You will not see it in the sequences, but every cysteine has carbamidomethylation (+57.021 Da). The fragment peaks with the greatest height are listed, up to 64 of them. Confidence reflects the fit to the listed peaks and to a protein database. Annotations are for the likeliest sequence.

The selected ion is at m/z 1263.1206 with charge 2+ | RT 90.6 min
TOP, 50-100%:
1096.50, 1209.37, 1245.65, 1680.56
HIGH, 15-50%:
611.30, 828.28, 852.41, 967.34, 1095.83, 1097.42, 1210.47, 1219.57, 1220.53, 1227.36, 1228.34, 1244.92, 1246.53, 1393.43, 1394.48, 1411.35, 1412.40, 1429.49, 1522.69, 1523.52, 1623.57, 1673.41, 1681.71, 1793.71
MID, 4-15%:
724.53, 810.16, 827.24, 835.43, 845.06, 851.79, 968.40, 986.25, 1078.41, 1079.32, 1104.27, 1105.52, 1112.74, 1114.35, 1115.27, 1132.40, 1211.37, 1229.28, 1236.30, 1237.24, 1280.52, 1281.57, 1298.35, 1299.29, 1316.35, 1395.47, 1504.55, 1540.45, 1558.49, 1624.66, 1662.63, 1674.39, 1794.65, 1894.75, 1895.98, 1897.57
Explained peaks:
  611.30 y5+
  827.24 b7-H2O+
  828.28 b7-NH3+
  835.43 y7-NH3+
  845.06 b7+
  852.41 y7+
  967.34 y8+
  968.40 y8+ 13C
  986.25 b9-NH3+
  1078.41 y9-H2O+
  1096.50 y9+
  1097.42 y9+ 13C
  1104.27 a10+
  1112.74 y20++
  1114.35 b10-H2O+
  1115.27 b10-NH3+
  1132.40 b10+
  1209.37 y10+
  1210.47 y10+ 13C
  1227.36 b11-H2O+
  1228.34 b11-NH3+
  1229.28 b11-NH3+ 13C
  1245.65 b11+
  1246.53 b11+ 13C
  1280.52 y11+
  1281.57 y11+ 13C
  1298.35 b12-H2O+
  1316.35 b12+
  1393.43 y12+
  1394.48 y12+ 13C
  1429.49 b13+
  1504.55 y13-H2O+
  1522.69 y13+
  1523.52 y13+ 13C
  1540.45 b14-H2O+
  1558.49 b14+
  1623.57 y14+
  1624.66 y14+ 13C
  1662.63 y15-H2O+
  1673.41 b15+
  1674.39 b15+ 13C
  1680.56 y15+
  1681.71 y15+ 13C
  1793.71 y16+
  1794.65 y16+ 13C
  1894.75 y17+
  1897.57 b17-NH3+
Shortlist:
1) WNTDNTLGTEIAIEDQICQGLK[+6.0201] (0.99)
Formula: C101[13C]6H171N29O39S; Calculated monoisotopic mass: 2524.2211 Da; Precursor error: +2.2 ppm; Backbone bonds with an ion: 13 of 21; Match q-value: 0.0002; Species: Mus musculus; Residues whose order the peaks leave open: W1-N2, T3-N5, Q16-I17, C18-K22

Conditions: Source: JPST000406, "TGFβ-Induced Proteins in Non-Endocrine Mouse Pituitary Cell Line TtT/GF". Organism of origin: Mus musculus. Conditions of this sample: strain: TtT/GF; material: cultured cells; silac mix: vehicle (light) and SB431542 TGFβ receptor I inhibitor (heavy); fraction: fraction 1. Digestion of the proteins employed trypsin. Mass spectrometer: LTQ Orbitrap. MS2 resolution: low (0.5 m/z tolerance).